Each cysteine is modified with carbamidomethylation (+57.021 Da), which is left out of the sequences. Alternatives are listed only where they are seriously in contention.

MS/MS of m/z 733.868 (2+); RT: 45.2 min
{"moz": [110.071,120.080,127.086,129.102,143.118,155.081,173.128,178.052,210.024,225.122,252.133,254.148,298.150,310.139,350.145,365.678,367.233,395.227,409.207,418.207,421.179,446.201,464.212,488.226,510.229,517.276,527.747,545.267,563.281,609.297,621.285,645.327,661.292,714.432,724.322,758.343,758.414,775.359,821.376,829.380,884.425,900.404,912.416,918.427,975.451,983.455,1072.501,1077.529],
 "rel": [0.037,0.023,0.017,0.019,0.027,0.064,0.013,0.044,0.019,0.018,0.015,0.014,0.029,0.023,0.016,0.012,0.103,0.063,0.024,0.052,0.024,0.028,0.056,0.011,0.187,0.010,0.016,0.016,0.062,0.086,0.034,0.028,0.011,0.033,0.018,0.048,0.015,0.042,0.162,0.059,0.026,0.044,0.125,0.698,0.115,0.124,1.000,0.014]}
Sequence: [-17.0265]-QLGLPGPPDVPDHAA - very high, 99%
Modified residues: cyclisation to pyroglutamate on the N-terminus; Elemental formula: C66H99N17O21; Share of listed intensity explained: 78%; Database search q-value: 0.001; Observed mass: 1465.721 Da
Labelled peaks: 1072.501 y11; 918.427 y9; 510.229 y5; 821.376 y8; 975.451 y10; 367.233 a4; 609.297 y6; 155.081 int PG; 395.227 b4; 563.281 int PGPPDV; 464.212 int PGPPD; 110.071 immonium H; 621.285 int PPDVPD; 298.150 y3; 409.207 int PPDV; 421.179 int PDHA; 310.139 int PPD; 225.122 b2; 724.322 y7; 127.086 int PG-CO; 527.747 y11-H2O^2; 350.145 int PDH; 252.133 int PGP; 254.148 a3; 488.226 y10^2; 661.292 int PDVPDH

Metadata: Species sampled: Homo sapiens. Experimental condition: material: serum. Undigested sample; no protease applied. MS/MS acquired on Q Exactive.